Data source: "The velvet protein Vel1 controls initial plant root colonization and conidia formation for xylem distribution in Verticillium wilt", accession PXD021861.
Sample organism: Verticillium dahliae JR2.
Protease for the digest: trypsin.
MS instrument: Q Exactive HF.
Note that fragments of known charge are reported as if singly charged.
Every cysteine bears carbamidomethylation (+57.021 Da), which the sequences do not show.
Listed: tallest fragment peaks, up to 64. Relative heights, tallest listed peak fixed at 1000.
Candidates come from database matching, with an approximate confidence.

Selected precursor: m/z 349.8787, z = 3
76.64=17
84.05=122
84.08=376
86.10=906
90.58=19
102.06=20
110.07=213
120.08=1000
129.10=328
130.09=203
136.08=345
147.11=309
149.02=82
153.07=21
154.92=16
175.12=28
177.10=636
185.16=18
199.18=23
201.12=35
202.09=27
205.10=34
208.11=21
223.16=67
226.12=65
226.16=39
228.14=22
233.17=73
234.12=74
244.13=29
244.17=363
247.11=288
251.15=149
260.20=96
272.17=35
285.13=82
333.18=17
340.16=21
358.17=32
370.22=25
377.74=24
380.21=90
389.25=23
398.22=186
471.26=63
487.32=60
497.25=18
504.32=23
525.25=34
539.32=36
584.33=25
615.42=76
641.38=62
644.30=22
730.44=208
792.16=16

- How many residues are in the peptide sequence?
  It has 9 residues.

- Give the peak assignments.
  147.11 y_1, 260.20 y_2, 487.32 y_4, 244.17 y_4(2+), 615.42 y_5, 730.44 y_6, 205.10 b_2, 129.10 y_1-H2O, 130.09 y_1-NH3, 177.10 a_2, 228.14 int(NL), 358.17 int(DKN), 471.26 int(IDKN), 84.08 immonium K-NH3, 86.10 immonium L/I, 120.08 immonium F

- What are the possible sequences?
  GFIDKNLLK, probability 0.99

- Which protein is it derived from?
  NADH-cytochrome b5 reductase (BJF96_g4356, A0A2J8C656), residues 271 to 279.

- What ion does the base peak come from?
  The identity of the m/z 120.08 peak is immonium F: the immonium ion of phenylalanine.

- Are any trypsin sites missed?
  Yes; the enzyme missed 1, after K5.